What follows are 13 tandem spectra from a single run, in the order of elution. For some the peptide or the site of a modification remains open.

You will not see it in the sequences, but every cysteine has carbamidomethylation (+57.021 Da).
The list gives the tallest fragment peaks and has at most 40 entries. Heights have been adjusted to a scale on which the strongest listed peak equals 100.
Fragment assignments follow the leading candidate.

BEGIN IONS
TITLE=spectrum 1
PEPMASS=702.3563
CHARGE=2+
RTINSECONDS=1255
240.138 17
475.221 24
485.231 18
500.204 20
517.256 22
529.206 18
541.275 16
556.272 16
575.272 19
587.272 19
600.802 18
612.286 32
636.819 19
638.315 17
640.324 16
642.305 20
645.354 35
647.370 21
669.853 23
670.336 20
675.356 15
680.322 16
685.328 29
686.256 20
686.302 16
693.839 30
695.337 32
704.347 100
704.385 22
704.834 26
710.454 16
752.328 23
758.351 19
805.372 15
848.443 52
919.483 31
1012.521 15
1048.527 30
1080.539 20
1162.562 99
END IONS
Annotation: [(485.231, "b4"), (517.256, "y5-NH3"), (556.272, "b5"), (636.819, "y12-H2O(2+)"), (647.370, "y6"), (693.839, "p-NH3(2+)"), (848.443, "y8"), (919.483, "y9"), (1048.527, "y10"), (1162.562, "y11")]
Peptide candidates:
* IQNEASNLQSTAK [90%]
Precursor error: -5.1 ppm
Explained intensity: 33%
Bond coverage: 5 of 12

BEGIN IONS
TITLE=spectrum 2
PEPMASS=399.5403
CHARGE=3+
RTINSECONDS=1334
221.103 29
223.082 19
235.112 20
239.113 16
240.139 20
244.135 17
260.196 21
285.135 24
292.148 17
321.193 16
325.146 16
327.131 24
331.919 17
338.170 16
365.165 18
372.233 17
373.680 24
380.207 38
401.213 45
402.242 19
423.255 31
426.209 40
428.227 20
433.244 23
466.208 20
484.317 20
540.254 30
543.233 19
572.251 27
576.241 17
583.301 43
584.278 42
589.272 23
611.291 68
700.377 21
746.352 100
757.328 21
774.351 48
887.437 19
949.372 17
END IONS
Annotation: [(260.196, "y2"), (423.255, "y3"), (572.251, "b5-NH3"), (589.272, "b5"), (757.328, "b7-NH3"), (774.351, "b7")]
Peptide candidates:
* YGRPDNAYLK [90%]
Precursor error: +0.4 ppm
Explained intensity: 16%
Bond coverage: 3 of 9

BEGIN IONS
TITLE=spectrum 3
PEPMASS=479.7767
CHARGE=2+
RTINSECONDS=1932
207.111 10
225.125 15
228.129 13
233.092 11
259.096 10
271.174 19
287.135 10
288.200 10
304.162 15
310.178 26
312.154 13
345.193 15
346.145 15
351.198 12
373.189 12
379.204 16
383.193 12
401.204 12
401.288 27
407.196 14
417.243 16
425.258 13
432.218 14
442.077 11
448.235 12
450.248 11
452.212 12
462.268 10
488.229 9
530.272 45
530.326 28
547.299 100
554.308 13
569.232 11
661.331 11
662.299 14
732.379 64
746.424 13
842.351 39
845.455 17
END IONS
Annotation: [(379.204, "y3"), (450.248, "y4"), (530.272, "y5-NH3"), (547.299, "y5"), (661.331, "y6"), (732.379, "y7"), (845.455, "y8")]
Peptide candidates:
* ILANPAGFR [99%]
Precursor error: -0.8 ppm
Explained intensity: 35%
Bond coverage: 6 of 8

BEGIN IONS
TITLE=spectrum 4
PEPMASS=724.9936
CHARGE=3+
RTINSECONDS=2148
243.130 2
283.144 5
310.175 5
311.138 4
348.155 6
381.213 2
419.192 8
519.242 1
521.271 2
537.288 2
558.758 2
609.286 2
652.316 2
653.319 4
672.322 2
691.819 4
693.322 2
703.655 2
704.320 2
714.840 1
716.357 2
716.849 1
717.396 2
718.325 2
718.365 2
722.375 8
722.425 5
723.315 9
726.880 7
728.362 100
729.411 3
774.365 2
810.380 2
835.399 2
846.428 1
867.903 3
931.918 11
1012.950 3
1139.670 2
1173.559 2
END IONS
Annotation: [(283.144, "a2"), (311.138, "b2"), (521.271, "y5"), (703.655, "p-CH4SO(3+)"), (774.365, "y13(2+)"), (846.428, "y8-CH4SO"), (931.918, "y16(2+)")]
Peptide candidates:
* FYEDAYHSLHEM[Oxidation]IGTSTR [60%]

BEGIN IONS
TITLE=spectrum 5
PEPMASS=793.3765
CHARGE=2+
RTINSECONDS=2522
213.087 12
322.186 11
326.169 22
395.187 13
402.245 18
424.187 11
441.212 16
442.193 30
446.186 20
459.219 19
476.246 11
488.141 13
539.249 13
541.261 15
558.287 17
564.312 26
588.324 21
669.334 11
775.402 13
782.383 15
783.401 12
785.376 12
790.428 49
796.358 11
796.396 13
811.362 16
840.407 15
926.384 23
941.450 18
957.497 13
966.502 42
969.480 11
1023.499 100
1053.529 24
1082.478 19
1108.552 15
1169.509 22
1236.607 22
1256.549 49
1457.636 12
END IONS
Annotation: [(446.186, "b4"), (459.219, "b9(2+)"), (669.334, "y5"), (966.502, "y8"), (1053.529, "y9"), (1457.636, "y13")]
Peptide candidates:
* KSDDSSPSIAFFER [90%]
Precursor error: -2.2 ppm
Explained intensity: 15%
Bond coverage: 5 of 13

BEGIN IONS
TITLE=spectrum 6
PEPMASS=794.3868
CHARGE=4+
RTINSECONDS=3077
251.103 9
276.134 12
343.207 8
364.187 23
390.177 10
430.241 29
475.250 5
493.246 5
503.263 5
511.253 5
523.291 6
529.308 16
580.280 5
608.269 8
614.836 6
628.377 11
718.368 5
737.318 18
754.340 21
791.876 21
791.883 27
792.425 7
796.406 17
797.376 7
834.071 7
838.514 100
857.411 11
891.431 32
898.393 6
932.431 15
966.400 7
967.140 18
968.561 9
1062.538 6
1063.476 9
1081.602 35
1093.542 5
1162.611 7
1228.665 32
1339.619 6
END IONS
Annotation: [(276.134, "b2"), (390.177, "b3"), (503.263, "b4"), (834.071, "y22(3+)"), (891.431, "y24(3+)"), (967.140, "y26(3+)"), (1093.542, "y19(2+)")]
Peptide candidates:
* FQNITADQATEYLSDKDFGESIVRPSSR [60%]

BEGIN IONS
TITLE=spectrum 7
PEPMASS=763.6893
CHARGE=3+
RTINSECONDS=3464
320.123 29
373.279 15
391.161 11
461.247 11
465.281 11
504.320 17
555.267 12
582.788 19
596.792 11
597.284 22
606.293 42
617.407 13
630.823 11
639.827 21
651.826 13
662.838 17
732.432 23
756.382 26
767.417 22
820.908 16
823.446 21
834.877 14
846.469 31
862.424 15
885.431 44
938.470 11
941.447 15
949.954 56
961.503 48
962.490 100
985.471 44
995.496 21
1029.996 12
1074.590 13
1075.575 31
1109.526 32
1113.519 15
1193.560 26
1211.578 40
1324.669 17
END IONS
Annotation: [(320.123, "b3"), (391.161, "b4"), (820.908, "y15(2+)"), (885.431, "y16(2+)"), (941.447, "y17-NH3(2+)"), (949.954, "y17(2+)"), (985.471, "y18(2+)"), (1113.519, "y10")]
Peptide candidates:
* GDFAEEDTVLVDVDHLASDNK [90%]
Precursor error: +0.7 ppm
Explained intensity: 24%
Bond coverage: 5 of 20

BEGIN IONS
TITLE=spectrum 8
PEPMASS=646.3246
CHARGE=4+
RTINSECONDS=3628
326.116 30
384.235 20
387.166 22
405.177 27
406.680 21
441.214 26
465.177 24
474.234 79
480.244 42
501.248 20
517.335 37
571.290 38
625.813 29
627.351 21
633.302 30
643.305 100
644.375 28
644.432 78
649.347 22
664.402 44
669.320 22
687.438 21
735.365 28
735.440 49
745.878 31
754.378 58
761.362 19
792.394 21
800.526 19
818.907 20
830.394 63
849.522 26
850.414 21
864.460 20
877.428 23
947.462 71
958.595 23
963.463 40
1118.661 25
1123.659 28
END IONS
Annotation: [(406.680, "y6-NH3(2+)"), (465.177, "int WYD"), (480.244, "y4"), (625.813, "b11(2+)"), (643.305, "y5"), (745.878, "b14-NH3(2+)"), (754.378, "b14(2+)"), (818.907, "b15-H2O(2+)"), (963.463, "y16(2+)")]
Peptide candidates:
* FPISPDKDHVNAVSFVWYDAFK [60%]

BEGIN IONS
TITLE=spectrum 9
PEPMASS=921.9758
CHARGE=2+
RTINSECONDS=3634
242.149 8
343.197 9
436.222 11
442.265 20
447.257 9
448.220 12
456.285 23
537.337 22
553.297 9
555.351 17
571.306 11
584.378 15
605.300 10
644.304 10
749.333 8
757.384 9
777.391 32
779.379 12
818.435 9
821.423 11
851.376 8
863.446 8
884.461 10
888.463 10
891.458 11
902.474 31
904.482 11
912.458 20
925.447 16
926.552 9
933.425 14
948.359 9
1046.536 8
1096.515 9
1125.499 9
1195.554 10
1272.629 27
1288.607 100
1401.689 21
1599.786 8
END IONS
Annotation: [(343.197, "int TIQ"), (442.265, "b4"), (448.220, "y3"), (456.285, "int TIQL"), (537.337, "b5-H2O"), (555.351, "b5"), (818.435, "y7"), (863.446, "y15-H2O(2+)"), (1288.607, "y11"), (1401.689, "y12")]
Peptide candidates:
* VTIQLPEDEASLVDWK [90%]
Precursor error: -2.2 ppm
Explained intensity: 39%
Bond coverage: 4 of 15

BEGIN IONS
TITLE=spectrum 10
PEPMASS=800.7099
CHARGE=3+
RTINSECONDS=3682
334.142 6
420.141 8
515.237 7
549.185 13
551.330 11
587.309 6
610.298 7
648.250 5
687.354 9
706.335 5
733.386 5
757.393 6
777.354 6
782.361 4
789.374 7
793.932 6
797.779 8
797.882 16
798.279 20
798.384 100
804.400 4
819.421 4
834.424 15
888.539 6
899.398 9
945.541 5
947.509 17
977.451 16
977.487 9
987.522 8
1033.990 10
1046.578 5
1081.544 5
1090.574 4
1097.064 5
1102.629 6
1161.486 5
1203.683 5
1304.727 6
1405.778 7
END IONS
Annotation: [(334.142, "b3"), (610.298, "y5"), (777.354, "y14(2+)"), (899.398, "y8"), (977.451, "y18(2+)"), (1033.990, "y19(2+)"), (1161.486, "y10")]
Peptide candidates:
* GFELSEIAGHVVDFSSDQYGSR [90%]
Precursor error: +2.0 ppm
Explained intensity: 14%
Bond coverage: 6 of 21

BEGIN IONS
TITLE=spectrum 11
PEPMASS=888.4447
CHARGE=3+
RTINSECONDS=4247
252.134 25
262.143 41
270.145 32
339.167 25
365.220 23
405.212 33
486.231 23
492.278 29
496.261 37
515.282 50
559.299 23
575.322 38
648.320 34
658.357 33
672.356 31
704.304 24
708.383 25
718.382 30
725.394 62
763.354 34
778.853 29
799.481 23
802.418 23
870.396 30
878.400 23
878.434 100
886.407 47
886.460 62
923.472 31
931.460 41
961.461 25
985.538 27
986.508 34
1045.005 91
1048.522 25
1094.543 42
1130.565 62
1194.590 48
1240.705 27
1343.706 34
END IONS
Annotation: [(405.212, "b3"), (575.322, "b5"), (672.356, "y12(2+)"), (725.394, "y7"), (961.461, "b9"), (985.538, "y9"), (1045.005, "y19(2+)"), (1094.543, "y20(2+)"), (1343.706, "y12")]
Peptide candidates:
* LYQAVDAAEMLDPNFLFPSLHSGK [90%]
Precursor error: +0.8 ppm
Explained intensity: 26%
Bond coverage: 7 of 23

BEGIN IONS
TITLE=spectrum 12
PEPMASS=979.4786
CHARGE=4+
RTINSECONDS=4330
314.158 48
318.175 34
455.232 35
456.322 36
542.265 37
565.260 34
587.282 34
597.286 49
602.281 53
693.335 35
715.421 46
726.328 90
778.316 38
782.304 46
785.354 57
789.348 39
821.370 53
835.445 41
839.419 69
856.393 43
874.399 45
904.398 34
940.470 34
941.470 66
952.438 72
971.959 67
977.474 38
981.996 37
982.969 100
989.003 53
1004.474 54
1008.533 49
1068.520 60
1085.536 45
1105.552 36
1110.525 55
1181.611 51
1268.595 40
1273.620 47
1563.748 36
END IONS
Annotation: no ion series assigned
Peptide candidates: unassigned
Several fragments fit a peptide of similar m/z: AAASTDDFLQTLEDFTSK, 2+, precursor 980.46. Ions: y5 597.286, y6 726.328, y7 839.419, y9 1068.520, y10 1181.611

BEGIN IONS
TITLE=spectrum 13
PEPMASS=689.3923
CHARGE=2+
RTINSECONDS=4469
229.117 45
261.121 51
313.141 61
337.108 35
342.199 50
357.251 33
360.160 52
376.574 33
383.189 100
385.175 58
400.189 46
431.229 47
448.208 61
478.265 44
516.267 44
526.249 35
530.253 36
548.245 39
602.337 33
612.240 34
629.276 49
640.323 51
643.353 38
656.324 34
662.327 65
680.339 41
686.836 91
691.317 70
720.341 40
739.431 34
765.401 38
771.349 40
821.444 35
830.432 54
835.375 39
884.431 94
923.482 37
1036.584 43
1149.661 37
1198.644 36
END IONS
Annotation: [(229.117, "b2"), (342.199, "b3"), (357.251, "y3"), (923.482, "y8"), (1036.584, "y9"), (1149.661, "y10")]
Peptide candidates:
* DLLLGFNTFLPK [75%]

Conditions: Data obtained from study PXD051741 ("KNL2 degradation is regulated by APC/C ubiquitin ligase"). The sample comes from Arabidopsis thaliana. Proteins were proteolysed with trypsin. Instrument for these spectra: maXis.